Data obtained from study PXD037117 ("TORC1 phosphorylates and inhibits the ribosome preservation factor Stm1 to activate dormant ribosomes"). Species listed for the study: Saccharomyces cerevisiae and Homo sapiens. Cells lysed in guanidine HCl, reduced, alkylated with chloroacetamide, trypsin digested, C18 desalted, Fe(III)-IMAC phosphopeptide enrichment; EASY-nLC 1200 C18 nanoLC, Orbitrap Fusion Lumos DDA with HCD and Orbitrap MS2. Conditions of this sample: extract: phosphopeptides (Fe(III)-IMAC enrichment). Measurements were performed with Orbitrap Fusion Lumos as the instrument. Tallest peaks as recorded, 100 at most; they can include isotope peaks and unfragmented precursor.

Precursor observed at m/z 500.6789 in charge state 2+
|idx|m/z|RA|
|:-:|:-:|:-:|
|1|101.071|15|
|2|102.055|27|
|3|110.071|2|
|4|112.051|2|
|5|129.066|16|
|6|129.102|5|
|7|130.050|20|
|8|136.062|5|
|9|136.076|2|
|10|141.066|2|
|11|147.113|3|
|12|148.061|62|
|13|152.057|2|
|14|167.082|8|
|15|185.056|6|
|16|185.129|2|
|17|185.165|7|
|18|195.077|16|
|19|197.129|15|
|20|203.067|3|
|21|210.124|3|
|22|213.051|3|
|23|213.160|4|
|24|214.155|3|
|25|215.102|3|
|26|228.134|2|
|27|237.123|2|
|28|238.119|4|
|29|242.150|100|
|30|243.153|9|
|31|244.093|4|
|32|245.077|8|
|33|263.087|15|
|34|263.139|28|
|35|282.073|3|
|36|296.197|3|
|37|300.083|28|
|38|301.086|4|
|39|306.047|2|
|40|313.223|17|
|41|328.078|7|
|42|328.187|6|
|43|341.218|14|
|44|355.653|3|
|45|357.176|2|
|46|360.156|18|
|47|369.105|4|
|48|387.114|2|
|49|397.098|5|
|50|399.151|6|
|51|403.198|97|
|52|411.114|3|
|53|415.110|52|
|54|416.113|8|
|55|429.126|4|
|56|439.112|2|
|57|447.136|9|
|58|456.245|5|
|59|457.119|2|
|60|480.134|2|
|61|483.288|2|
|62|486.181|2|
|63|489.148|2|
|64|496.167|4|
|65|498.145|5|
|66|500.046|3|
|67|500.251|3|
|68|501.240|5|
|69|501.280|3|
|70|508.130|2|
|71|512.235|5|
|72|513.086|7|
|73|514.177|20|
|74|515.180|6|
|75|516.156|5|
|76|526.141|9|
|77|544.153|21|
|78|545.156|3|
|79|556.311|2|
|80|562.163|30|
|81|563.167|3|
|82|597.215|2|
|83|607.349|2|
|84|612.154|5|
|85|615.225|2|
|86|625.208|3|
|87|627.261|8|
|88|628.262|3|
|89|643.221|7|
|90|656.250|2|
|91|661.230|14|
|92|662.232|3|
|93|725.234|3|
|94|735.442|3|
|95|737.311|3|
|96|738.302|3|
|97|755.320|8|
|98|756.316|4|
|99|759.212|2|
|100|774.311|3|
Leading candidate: GALVDS(ph)DDE (confidence 0.99)
Mods: phosphorylation on S6 | Molecular formula: C36H58N9O22P | Error: -0.2 ppm | Share of listed intensity explained: 42%
Explained peaks: a2 101.071, E immonium 102.055, b2 129.066, y1-18 130.050, y1 148.061, a3 214.155, b3 242.150, b3 M+1 243.153, y2-18 245.077, y2 263.087, a4 313.223, int LVD 328.187, b4 341.218, y4-98 447.136, b5 456.245, int DS(ph)DD 513.086, y5-98 562.163, y5-98 M+1 563.167, y6-98 661.230, y6-98 M+1 662.232, b8-98 755.320, b8-98 M+1 756.316, y6 759.212, y7-98 774.311